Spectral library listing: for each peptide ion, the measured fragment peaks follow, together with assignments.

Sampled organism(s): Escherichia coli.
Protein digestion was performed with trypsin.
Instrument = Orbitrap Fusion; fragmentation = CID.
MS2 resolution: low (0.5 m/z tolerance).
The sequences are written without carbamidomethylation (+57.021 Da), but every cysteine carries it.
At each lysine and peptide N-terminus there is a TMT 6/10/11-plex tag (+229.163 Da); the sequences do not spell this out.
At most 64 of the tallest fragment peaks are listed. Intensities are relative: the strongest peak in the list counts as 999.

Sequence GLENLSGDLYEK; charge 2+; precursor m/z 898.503
287.1	34	b1+
372.2	34	a2+
376.2	176	y1+
400.3	99	b2+
501.4	39	a3+
505.3	82	y2+
529.3	176	b3+
643.3	238	b4+
668.4	175	y3+
728.4	112	a5+
729.3	43	?
756.4	248	b5+
757.4	36	b5+ M+1
781.4	892	y4+
782.0	50	?
782.4	99	?
783.7	65	?
819.4	135	?
820.1	40	?
825.4	38	b6-H2O+
843.4	178	b6+
848.8	31	?
849.6	32	?
853.4	35	?
867.7	57	?
874.1	32	?
875.6	77	?
877.2	69	?
878.9	81	?
880.4	115	?
881.1	33	?
882.3	41	b7-H2O+
883.5	69	b7-NH3+
884.2	43	?
886.6	34	?
887.5	34	?
889.8	425	precursor-H2O++
953.5	217	y6+
998.4	33	b8-NH3+
1015.5	999	b8+
1016.1	60	?
1016.6	109	?
1017.3	38	?
1040.5	453	y7+
1041.5	98	y7+ M+1
1128.7	210	b9+
1153.6	144	y8+
1154.7	40	y8+ M+1
1267.6	302	y9+
1268.8	42	y9+ M+1
1291.6	169	b10+
1378.6	48	y10-H2O+
1396.7	133	y10+
1420.7	326	b11+
1421.3	38	?
1421.8	66	?
1438.6	82	?
1509.7	49	y11+
1567.0	149	?
1619.8	66	?
1620.7	120	?
1637.8	899	?
1638.7	220	?
1639.7	41	?
Conf.: 99%